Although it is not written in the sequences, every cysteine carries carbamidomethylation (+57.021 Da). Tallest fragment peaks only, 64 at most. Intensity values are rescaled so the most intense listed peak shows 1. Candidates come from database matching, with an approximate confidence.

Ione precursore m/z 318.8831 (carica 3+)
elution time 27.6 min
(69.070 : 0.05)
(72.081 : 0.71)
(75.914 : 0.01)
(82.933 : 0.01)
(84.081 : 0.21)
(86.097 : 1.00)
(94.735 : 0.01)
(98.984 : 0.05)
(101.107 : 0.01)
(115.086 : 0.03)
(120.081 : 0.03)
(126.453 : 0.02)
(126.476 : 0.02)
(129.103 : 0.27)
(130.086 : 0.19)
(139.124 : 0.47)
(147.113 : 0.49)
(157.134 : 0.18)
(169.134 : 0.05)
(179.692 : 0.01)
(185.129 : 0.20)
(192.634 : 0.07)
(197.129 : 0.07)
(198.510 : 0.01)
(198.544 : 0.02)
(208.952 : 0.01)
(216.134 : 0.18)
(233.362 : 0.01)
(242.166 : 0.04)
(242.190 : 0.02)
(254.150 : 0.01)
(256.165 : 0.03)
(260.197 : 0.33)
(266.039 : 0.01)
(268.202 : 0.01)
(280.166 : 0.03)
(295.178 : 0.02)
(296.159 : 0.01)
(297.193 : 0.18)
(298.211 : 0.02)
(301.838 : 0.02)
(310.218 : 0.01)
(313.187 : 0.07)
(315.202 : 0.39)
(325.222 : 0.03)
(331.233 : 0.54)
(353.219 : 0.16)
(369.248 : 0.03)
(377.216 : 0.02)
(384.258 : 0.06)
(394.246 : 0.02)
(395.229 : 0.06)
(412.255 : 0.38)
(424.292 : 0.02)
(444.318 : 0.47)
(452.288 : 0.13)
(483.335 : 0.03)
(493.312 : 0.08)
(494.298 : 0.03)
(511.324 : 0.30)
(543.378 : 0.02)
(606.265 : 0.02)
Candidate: SKVPVIALK (firm)
Mods: none; Formula: C45H83N11O11; Monoisotopic mass: 953.6274 Da; Precursor error: +0.1 ppm; Bond coverage: 7 of 8; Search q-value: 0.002; Protein: Amidohydrolase-related domain-containing protein (SMACR_09539, A0A8S9A0V4); Position in protein: 610-618; Neutral mass: 953.627 Da; Stretches of unproven order: S1-K2
Interpreted peaks:
  147.11 y1
  260.20 y2
  331.23 y3
  444.32 y4
  216.13 b2
  315.20 b3
  412.26 b4
  511.32 b5
  256.17 b5++
  129.10 y1-H2O
  130.09 y1-NH3
  297.19 b3-H2O
  394.25 b4-H2O
  395.23 b4-NH3
  493.31 b5-H2O
  494.30 b5-NH3
  384.26 a4
  157.13 internal-IA-CO
  169.13 internal-VP-CO
  185.13 internal-IA
  197.13 internal-VP
  298.21 internal-IAL
  325.22 internal-KVP
  424.29 internal-KVPV
  72.08 Imm-V
  84.08 Imm-K-NH3
  86.10 Imm-L/I
  101.11 Imm-K

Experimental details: The sample was obtained from Sordaria macrospora. Sample details: strain: R19027 (wild type); genotype: wild type; genome: PRJNA391581; material: mycelium; time: 7 days; medium: BMM liquid medium; method: trypsin digestion, pH 8. Protease for the digest: trypsin.